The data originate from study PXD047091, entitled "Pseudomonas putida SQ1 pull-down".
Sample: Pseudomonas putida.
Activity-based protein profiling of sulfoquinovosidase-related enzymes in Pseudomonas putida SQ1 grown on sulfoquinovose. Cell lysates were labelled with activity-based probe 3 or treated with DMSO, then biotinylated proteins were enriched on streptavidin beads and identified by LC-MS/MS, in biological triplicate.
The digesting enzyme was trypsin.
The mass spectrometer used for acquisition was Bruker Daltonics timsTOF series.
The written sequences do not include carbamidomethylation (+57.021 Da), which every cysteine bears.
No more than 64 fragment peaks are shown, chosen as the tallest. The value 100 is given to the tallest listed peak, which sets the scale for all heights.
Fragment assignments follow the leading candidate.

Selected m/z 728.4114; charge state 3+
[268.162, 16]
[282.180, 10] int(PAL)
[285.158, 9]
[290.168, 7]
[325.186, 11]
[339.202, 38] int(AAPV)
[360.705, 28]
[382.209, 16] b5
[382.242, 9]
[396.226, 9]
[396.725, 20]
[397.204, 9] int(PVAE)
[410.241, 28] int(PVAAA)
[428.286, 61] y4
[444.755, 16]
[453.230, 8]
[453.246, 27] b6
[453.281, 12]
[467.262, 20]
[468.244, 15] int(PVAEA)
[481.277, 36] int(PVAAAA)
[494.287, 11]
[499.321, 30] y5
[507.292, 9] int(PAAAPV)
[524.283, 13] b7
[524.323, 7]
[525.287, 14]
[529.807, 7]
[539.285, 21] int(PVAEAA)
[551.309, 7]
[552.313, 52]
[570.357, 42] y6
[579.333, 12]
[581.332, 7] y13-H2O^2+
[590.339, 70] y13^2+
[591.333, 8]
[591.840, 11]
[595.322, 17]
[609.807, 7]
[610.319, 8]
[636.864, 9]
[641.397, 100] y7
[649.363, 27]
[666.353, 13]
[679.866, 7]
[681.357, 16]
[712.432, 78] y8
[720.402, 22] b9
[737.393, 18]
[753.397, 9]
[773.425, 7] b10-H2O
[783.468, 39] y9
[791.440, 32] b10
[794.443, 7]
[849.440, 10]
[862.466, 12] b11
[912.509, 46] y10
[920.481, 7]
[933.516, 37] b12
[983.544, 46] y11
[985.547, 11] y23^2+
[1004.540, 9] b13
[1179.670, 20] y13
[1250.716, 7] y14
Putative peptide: AAAPAAAPVAAAAPVAEAAAAAPALK (confidence 99%)
Chemical formula: C98H163N27O29; Theoretical neutral mass: 2182.2110 Da; Explained intensity: 67%; Bond coverage: 17 of 25; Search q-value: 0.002; Protein match: Biotin carboxyl carrier protein of acetyl-CoA carboxylase (ID616_03215, A0ABD7BEA7); Protein positions: 51-76; Precursor neutral mass: 2182.212 Da; Cleavage: one end was not made by the enzyme; Order taken from the database: P4-A5, P8-V9, P14-V15, P23-K26